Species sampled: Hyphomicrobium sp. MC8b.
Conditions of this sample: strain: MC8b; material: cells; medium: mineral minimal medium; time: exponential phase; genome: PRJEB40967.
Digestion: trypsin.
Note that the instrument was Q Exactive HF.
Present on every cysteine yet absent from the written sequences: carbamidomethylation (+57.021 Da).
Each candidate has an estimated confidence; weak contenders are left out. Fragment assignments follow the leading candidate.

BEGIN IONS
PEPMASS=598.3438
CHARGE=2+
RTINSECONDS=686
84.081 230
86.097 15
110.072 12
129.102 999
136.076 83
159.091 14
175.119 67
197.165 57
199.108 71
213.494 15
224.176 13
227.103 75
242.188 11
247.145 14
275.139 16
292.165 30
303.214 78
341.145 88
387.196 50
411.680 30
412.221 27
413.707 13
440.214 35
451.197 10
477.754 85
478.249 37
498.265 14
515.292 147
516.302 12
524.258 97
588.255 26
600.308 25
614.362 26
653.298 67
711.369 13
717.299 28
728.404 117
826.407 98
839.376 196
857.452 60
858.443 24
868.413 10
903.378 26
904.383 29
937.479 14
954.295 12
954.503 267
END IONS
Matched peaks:
303.214,y2
515.292,y4
614.362,y5
728.404,y6
857.452,y7
954.503,y8
477.754,y8^2+
242.188,b2
129.102,y1-H2O
498.265,y4-NH3
711.369,y6-NH3
937.479,y8-NH3
224.176,b2-H2O
341.145,int. PEN
440.214,int. PENV
84.081,Imm-K-NH3
86.097,Imm-L/I
Assignment: KIPENVPDRK
Estimated probability: 0.99
Elemental formula: C52H90N16O16
Theoretical neutral mass: 1194.6721 Da
Cleavages seen: 6 of 9
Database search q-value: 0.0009
Protein: Lysine--tRNA ligase (lysS, A0A1I7MXR0)
Precursor neutral mass: 1194.673 Da